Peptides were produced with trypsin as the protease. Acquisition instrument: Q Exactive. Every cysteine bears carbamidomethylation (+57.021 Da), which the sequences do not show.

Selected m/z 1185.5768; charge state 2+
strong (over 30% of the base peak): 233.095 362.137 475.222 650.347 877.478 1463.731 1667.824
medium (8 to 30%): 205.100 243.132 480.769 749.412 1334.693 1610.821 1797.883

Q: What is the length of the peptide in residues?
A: Peptide length = 20 residues.

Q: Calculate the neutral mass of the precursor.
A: By the relation M = (m/z − 1.00728) × 2, M is 2369.139 Da.

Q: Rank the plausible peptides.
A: TMELVEGFEEQTVQVFENLK
Assignment confidence: very strong
Could also be: -

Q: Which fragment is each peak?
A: 650.347 y5, 749.412 y6 +V, 877.478 y7 +Q, 1334.693 y11, 1463.731 y12 +E, 1610.821 y13 +F, 1667.824 y14 +G, 233.095 b2 +TM, 362.137 b3 +E, 475.222 b4 +L, 205.100 a2, 243.132 int(EL)